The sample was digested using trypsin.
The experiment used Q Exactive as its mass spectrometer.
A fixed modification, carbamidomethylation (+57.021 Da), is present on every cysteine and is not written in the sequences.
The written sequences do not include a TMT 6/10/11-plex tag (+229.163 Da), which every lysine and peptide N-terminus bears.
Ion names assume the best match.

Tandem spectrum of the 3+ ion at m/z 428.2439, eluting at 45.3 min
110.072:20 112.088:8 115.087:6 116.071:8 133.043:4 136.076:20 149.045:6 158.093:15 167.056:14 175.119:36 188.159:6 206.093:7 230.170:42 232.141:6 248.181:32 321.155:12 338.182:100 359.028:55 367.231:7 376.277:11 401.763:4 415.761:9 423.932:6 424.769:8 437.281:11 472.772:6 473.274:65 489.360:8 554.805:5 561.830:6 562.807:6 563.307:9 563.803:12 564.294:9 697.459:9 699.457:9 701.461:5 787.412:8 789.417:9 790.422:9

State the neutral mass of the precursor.
1281.710 Da, calculated as (m/z − 1.00728) × 3.

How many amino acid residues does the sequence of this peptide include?
A total of 7 residues.

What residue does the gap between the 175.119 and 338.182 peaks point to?
The peaks are 163.063 apart, matching tyrosine (Y) with residue mass 163.063.

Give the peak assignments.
{"175.119": "y1", "338.182": "y2", "415.761": "b4^2+", "473.274": "b5^2+", "554.805": "b6^2+", "158.093": "y1-NH3", "321.155": "y2-NH3", "112.088": "imm. R-NH3", "136.076": "imm. Y", "230.170": "cleaved tag"}

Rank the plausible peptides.
GKGEN(deam)YR - very strong

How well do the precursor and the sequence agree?
Theoretical m/z 428.2434; mass error +1.2 ppm.

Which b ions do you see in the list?
b4, b5 and b6.

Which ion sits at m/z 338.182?
Identity of m/z 338.182: y2 - the last 2 residues (YR), charge 1+.

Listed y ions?
y1 and y2.